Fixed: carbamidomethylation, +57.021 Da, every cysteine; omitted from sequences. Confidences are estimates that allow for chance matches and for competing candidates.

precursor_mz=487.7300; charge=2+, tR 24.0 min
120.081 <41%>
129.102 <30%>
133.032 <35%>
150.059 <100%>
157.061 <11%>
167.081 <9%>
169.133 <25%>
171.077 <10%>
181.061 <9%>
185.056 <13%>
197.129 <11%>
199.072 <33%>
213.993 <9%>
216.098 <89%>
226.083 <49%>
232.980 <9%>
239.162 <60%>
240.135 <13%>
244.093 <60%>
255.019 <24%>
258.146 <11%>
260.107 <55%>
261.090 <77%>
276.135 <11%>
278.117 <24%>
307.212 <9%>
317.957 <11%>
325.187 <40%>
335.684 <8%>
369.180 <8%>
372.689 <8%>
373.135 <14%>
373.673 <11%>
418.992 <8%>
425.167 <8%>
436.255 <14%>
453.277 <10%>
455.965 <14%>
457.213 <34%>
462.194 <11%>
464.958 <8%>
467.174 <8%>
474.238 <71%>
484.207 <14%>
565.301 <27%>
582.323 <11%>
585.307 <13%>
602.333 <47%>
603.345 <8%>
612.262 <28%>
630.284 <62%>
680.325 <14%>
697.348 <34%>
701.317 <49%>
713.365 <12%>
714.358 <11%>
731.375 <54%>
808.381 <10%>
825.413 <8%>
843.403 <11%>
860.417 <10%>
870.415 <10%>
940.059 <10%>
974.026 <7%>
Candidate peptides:
- NEEKPVQM: 90%
Modified residues: none | Formula: C40H67N11O15S | Taxon: Homo sapiens
Marked peaks: [(150.059, "y1"), (216.098, "a2"), (261.090, "y2-17"), (474.238, "y4"), (244.093, "b2"), (260.107, "y2-18"), (731.375, "y6"), (226.083, "b2-18"), (602.333, "y5"), (325.187, "PVQ internal"), (457.213, "y4-17"), (697.348, "b6"), (169.133, "PV-28 internal"), (278.117, "y2"), (373.135, "b3"), (484.207, "b4-17"), (680.325, "b6-17"), (585.307, "y5-17"), (240.135, "EK-18 internal"), (713.365, "y6-18"), (258.146, "EK internal"), (197.129, "PV internal"), (808.381, "b7-17"), (860.417, "y7"), (825.413, "b7")]

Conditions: The sample was sourced from Homo sapiens. Fragmentation | HCD.